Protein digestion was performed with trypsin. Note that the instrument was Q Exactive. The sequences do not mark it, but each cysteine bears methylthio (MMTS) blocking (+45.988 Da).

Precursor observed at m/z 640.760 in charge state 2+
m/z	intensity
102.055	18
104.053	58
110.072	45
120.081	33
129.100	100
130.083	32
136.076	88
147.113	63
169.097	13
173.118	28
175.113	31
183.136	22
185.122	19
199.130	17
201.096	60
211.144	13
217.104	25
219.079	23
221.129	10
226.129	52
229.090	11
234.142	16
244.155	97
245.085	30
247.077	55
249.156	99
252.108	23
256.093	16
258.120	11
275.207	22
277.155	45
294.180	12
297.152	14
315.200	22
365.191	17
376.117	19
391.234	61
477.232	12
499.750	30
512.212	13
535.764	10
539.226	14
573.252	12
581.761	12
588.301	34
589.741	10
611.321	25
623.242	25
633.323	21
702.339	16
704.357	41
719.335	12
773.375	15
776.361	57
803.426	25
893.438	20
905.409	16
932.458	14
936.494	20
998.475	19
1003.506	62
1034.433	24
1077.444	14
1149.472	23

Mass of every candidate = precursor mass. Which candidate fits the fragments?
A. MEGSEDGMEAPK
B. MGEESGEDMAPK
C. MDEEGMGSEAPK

Option C, MDEEGMGSEAPK.

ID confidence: 99%
Annotated peaks:
- immonium E, 102.055
- immonium M, 104.053
- y1, 147.113
- a2, 219.079
- b2, 247.077
- y3, 315.200
- b3, 376.117
- y6, 588.301
- y7, 719.335
- y8, 776.361
- y9, 905.409
- y10, 1034.433
- y11, 1149.472